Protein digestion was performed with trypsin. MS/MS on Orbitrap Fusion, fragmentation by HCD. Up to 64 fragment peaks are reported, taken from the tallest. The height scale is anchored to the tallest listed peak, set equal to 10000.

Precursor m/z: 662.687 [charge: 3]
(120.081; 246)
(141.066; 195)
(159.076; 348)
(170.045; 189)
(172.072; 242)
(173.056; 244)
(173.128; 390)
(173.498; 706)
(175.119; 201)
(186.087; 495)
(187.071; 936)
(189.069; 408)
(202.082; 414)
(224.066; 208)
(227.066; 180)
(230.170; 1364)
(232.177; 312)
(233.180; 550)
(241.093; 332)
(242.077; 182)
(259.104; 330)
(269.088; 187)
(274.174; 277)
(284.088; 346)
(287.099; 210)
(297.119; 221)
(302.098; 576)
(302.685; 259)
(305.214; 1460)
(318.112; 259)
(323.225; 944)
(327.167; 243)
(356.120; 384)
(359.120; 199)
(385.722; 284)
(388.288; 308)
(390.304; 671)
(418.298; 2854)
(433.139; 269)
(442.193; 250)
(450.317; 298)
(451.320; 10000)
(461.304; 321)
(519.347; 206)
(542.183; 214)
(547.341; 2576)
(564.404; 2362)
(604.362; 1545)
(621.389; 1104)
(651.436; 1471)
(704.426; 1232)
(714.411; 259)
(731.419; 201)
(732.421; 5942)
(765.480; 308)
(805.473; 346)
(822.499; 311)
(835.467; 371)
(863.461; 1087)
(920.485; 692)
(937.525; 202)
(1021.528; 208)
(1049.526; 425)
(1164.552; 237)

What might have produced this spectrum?
[TMTpro]-LEGQMGEDGNSIK[TMTpro] (prob. 0.99)

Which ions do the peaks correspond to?
451.32	y1
732.42	b4
418.30	b1
547.34	b2
564.40	y2
604.36	b3
651.44	y3
305.21	tag ion
704.43	a4
863.46	b5
187.07	EG internal
920.49	b6
390.30	a1
302.10	GED internal
186.09	GQ internal
1049.53	b7
202.08	NS internal
189.07	MG internal
835.47	a5
159.08	EG-CO internal
284.09	GED-H2O internal
805.47	y5-NH3
241.09	GNS-H2O internal
259.10	GNS internal
822.50	y5
765.48	y4
433.14	MGED internal
318.11	MGE internal
714.41	b4-H2O
173.06	DG internal
172.07	GN internal
1164.55	b8
287.10	DGN internal
1021.53	a7
519.35	a2
937.53	y6
359.12	GEDG internal